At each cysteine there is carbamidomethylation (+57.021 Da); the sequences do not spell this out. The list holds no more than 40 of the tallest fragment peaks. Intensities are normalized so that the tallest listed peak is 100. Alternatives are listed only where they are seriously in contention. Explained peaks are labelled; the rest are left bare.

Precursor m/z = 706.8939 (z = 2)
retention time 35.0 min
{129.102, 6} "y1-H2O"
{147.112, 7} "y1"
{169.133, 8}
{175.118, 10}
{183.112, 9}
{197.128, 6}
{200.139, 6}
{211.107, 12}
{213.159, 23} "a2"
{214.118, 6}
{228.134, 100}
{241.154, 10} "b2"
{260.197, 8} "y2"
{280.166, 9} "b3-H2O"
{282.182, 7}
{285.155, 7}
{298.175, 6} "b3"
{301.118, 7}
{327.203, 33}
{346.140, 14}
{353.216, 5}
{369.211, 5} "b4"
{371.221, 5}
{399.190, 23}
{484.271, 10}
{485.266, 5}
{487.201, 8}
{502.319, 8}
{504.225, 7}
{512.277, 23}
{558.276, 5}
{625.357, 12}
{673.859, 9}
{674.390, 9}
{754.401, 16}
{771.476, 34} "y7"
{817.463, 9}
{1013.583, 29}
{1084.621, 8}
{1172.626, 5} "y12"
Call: [+26.0157]-LTGADGTPPGFLLK (low, 40%); another sequence or form (low, 60%)

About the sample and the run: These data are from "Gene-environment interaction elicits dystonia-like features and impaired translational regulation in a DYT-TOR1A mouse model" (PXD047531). Species: Mus musculus. The study tests whether a peripheral nerve crush injury triggers dystonia-like movement in mice carrying the DYT-TOR1A knock-in mutation, compared with wild-type mice. Cortex, striatum and cerebellum from injured and naive animals were profiled by proteomics as part of a multi-omic analysis. Sample conditions: material: cerebral cortex; treatment: naive (no nerve injury); fraction: 5. For digestion, trypsin was used. The instrument in this experiment was Orbitrap Fusion; ions were fragmented by HCD.